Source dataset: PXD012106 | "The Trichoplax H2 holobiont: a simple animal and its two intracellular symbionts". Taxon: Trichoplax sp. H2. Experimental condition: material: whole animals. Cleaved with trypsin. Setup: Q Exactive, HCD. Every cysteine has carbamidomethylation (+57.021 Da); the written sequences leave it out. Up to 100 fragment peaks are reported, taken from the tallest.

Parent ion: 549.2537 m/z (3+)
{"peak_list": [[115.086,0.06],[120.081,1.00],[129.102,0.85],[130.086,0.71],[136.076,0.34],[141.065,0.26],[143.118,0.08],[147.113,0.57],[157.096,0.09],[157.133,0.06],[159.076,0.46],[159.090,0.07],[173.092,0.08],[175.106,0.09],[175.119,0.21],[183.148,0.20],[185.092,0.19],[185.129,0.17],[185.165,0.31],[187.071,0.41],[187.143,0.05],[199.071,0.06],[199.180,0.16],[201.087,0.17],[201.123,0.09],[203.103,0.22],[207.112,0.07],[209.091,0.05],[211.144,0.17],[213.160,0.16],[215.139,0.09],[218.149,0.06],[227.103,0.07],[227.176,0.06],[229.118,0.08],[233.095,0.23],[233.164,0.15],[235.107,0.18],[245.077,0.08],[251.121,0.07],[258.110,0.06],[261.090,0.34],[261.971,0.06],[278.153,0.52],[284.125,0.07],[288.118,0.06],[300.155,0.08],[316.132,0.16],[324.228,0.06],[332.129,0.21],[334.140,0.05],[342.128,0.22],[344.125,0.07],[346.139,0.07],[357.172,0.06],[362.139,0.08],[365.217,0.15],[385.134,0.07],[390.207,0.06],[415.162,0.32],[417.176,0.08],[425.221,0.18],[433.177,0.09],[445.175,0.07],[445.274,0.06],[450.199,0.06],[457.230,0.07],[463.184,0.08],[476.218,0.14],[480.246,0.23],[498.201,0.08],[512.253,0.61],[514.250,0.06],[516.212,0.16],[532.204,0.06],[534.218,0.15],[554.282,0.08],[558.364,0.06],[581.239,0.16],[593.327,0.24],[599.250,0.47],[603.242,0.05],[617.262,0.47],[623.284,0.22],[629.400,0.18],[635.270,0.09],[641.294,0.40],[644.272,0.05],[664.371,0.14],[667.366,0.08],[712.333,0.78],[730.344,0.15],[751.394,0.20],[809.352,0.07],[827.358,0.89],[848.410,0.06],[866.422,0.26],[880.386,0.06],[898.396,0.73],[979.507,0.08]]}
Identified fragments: 120.081 [Imm-F], 129.102 [y1-H2O], 130.086 [y1-NH3], 147.113 [y1], 157.133 [int. IA-CO], 159.076 [int. AD-CO], 173.092 [int. AT], 175.106 [a2], 185.092 [b2-H2O], 185.129 [int. IA], 187.071 [int. AD], 187.143 [int. TI-CO], 201.087 [int. EA], 203.103 [b2], 207.112 [int. SF-CO], 215.139 [int. TI], 233.095 [int. TM], 235.107 [int. SF], 258.110 [int. ADA], 261.090 [int. ME], 278.153 [y2], 288.118 [int. AES], 300.155 [int. IAD], 316.132 [b3-H2O], 332.129 [int. MEA], 334.140 [b3], 344.125 [int. TME-H2O], 362.139 [int. TME], 425.221 [y3], 433.177 [int. TMEA], 445.175 [b4-H2O], 463.184 [b4], 512.253 [y4], 516.212 [b5-H2O], 534.218 [b5], 617.262 [b6-H2O], 623.284 [y5-H2O], 635.270 [b6], 641.294 [y5], 712.333 [y6], 730.344 [b7-H2O], 809.352 [y7-H2O], 827.358 [y7], 880.386 [y8-H2O], 898.396 [y8]
Best match: TTMEATIADAESFMK (99%)
Modified residues: none
Molecular formula: C69H112N16O26S2
Matched intensity: 64%
Cleavages seen: 13 of 14
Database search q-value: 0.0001
Residues whose order the peaks leave open: none